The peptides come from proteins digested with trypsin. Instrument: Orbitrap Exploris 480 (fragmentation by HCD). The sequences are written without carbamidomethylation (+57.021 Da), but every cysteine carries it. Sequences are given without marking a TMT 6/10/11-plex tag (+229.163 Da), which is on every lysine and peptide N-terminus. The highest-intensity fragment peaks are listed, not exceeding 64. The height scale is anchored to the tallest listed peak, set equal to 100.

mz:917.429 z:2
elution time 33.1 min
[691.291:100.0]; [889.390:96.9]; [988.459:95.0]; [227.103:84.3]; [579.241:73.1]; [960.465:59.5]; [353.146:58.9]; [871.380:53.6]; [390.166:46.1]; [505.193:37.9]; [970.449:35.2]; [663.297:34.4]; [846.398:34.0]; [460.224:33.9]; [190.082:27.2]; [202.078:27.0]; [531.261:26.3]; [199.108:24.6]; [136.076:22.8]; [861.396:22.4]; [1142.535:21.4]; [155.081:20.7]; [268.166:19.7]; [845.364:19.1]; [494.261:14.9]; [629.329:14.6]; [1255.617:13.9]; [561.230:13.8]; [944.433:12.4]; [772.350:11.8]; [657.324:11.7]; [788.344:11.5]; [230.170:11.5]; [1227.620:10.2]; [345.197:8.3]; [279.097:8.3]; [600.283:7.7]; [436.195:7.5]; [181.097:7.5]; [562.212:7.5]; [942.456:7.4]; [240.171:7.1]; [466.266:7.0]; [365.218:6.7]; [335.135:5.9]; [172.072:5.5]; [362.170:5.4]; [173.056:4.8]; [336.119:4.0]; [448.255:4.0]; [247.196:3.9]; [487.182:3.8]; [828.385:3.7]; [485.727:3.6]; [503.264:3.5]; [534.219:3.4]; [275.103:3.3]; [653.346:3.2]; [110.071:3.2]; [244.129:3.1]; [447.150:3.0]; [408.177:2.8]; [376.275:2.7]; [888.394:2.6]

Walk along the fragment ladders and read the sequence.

The precursor sits at m/z 917.429 with charge 2+, so the neutral mass is 1832.843 Da.

From the C-terminus, the y series, with water plus one proton (19.018) as its origin:
y2 190.082: +171.064 = possibly G + N
y3 353.146: +163.064 = Y
y5 579.241: +226.095 = possibly E + P
y? 846.398: +267.157 = an open gap
Interval from the last y ion to the full peptide (MH+): 987.45 = an open gap

For the b series, read from the N-terminus and start from a proton (1.007):
b1 345.197: +344.190 = D with the terminal +229.16
b2 460.224: +115.027 = D
b3 531.261: +71.037 = A
b4 691.291: +160.030 = C(+57.02)
b5 788.344: +97.053 = P
b6 889.390: +101.046 = T
b7 988.459: +99.069 = V
b9 1142.535: +154.076 = possibly G + P
b10 1255.617: +113.082 = L/I

So far the sequence reads DDACPTV{154.076}L{226.095}Y{171.064}, with masses in place of the unread parts. Leu and Ile weigh the same, so both are written L.

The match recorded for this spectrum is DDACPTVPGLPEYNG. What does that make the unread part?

154.076: PG, 154.074 by calculation
226.095: PE, 226.095 by calculation
171.064: NG, 171.064 by calculation
Calculated mass 1832.845 Da; observed 1832.843 Da.

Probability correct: 99%
Interpreted peaks: 136.076 is imm. Y | 155.081 is int PG | 172.072 is y2-H2O+ | 173.056 is y2-NH3+ | 181.097 is int PT-H2O | 190.082 is y2+ | 199.108 is int PT | 227.103 is int PE | 230.170 is tag ion | 268.166 is int PGL | 335.135 is y3-H2O+ | 336.119 is y3-NH3+ | 345.197 is b1+ | 353.146 is y3+ | 365.218 is int PGLP | 390.166 is int PEY | 460.224 is b2+ | 494.261 is int PGLPE | 503.264 is a3+ | 531.261 is b3+ | 561.230 is y5-H2O+ | 562.212 is y5-NH3+ | 579.241 is y5+ | 657.324 is int PGLPEY | 663.297 is a4+ | 691.291 is b4+ | 788.344 is b5+ | 828.385 is y8-H2O+ | 846.398 is y8+ | 861.396 is a6+ | 871.380 is b6-H2O+ | 889.390 is b6+ | 960.465 is a7+ | 970.449 is b7-H2O+ | 988.459 is b7+ | 1142.535 is b9+ | 1227.620 is a10+ | 1255.617 is b10+